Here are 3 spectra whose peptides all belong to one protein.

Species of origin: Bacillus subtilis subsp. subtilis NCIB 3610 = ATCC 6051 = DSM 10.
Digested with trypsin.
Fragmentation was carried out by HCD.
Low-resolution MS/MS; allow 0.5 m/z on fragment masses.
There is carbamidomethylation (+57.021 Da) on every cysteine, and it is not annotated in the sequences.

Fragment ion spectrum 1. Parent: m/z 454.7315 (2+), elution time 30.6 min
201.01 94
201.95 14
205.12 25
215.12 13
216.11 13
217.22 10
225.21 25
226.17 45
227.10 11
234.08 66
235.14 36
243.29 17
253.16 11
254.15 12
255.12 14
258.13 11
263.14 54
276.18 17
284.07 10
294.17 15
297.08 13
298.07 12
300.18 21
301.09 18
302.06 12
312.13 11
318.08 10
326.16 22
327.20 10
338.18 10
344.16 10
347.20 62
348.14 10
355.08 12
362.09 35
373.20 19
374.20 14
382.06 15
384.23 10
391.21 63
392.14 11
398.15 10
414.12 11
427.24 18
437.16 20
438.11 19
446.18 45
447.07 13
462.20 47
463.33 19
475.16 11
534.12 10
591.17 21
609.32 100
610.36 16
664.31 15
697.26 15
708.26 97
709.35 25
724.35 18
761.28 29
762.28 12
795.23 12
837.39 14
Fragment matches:
294.17,y2
391.21,y3
462.20,y4
591.17,y5
761.28,y7
205.12,b2
318.08,b3
276.18,y2-H2O
373.20,y3-H2O
300.18,b3-H2O
392.14,y3 isotope
463.33,y4 isotope
762.28,y7 isotope
First choice: FGLEAPKM[Oxidation]
Conf.: very strong

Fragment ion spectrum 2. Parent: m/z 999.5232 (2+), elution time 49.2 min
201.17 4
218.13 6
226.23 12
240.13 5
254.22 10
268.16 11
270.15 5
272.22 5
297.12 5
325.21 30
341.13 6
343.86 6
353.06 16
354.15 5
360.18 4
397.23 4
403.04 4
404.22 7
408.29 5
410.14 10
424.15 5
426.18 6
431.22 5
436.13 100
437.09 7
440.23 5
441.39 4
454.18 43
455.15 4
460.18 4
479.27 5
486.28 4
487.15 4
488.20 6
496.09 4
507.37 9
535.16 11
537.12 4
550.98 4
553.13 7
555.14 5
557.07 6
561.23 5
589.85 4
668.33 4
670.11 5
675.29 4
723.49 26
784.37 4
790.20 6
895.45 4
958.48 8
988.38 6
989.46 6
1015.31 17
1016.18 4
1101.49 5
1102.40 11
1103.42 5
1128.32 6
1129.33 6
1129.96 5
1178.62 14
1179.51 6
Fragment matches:
218.13,y2
404.22,y3
958.48,y8
1015.31,y9
1178.62,y10
589.85,y10²⁺
723.49,y13²⁺
240.13,b3
353.06,b4
454.18,b5
201.17,y2-NH3
436.13,b5-H2O
535.16,b6-H2O
325.21,a4
426.18,a5
354.15,b4 isotope
455.15,b5 isotope
1016.18,y9 isotope
1179.51,y10 isotope
First choice: [Gln->pyro-Glu]-QAGLTVPGIYGPAKEEWAK
Conf.: very strong

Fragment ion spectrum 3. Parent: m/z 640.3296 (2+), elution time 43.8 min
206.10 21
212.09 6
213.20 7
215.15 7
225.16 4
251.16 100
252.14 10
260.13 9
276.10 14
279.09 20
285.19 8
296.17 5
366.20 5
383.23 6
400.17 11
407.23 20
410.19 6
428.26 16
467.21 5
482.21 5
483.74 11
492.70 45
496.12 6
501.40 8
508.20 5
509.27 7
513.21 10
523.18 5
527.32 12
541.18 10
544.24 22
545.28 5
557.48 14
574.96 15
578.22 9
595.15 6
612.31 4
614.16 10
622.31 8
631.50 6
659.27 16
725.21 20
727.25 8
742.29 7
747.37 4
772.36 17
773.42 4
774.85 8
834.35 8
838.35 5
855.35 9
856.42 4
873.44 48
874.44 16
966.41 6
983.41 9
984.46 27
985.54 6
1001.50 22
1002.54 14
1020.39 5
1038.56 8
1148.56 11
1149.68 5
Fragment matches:
260.13,y2
544.24,y4
659.27,y5
772.36,y6
873.44,y7
1001.50,y8
501.40,y8²⁺
1148.56,y9
574.96,y9²⁺
279.09,b2
508.20,b4
1020.39,b8
527.32,y4-NH3
984.46,y8-NH3
492.70,y8-H2O²⁺
855.35,b7-H2O
251.16,a2
407.23,y3 or b3
428.26,y7-H2O²⁺ or b7-H2O²⁺
545.28,y4 isotope
773.42,y6 isotope
874.44,y7 isotope
985.54,y8-NH3 isotope
1002.54,y8 isotope
1149.68,y9 isotope
First choice: MFQTLDHFLK
Conf.: very strong

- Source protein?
  Uncharacterized protein YrdA (yrdA, O07079).

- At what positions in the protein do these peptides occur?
  MFQTLDHFLK (1-10), QAGLTVPGIYGPAKEEWAK (141-159), FGLEAPKM (160-167).

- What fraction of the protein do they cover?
  37 of 167 residues covered (22%).